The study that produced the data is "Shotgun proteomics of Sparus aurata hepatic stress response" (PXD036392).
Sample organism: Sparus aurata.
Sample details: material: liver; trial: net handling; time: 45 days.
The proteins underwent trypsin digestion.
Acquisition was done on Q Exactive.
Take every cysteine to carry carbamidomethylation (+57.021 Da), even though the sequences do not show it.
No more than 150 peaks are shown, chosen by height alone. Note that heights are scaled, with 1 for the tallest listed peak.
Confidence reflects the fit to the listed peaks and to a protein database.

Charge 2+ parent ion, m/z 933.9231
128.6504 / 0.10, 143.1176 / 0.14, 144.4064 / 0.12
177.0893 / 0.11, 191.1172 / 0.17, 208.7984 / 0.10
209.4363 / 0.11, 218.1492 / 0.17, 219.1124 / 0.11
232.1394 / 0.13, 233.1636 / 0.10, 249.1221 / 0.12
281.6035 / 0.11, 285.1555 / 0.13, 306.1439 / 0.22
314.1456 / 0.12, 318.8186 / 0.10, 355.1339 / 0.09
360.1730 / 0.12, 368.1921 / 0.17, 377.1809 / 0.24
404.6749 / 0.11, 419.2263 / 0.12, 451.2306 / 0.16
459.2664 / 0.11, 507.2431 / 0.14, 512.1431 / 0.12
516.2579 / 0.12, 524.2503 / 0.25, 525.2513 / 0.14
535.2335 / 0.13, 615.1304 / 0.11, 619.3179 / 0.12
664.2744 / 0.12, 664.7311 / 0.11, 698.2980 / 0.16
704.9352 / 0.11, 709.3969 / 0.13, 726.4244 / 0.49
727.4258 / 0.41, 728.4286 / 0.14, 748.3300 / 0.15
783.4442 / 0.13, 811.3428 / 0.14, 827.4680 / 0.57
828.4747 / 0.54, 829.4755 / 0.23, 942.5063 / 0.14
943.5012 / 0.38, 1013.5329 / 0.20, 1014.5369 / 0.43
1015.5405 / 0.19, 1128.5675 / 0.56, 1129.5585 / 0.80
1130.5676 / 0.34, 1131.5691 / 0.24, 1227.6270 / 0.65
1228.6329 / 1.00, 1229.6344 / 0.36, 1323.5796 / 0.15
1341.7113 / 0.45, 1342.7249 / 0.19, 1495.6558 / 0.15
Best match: AVNSPWCQLFDESDAK (90%)
Mods: only the fixed ones | Precursor mass error: +3.3 ppm | Intensity explained: 8% | Bonds covered: 5 of 15 | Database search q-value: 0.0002 | Neutral mass: 1865.832 Da | Order not fixed by the main ion series: A1-N3, P5-L9, D11-D14, A15-K16
Interpreted peaks:
mz,ion
218.1492,y2
664.2744,y6
811.3428,y7
1495.6558,y12
748.3300,y12++
285.1555,b3
451.2306,b5-H2O
143.1176,a2
Likely co-fragmented peptide: AFTGFIVDADTPGIQVGR [z=2] - b2 219.1124, y2 232.1394, b4 377.1809, y4 459.2664, b5 524.2503, y7 726.4244, y8 827.4680, y10 1013.5329, y11 1128.5675, y12 1227.6270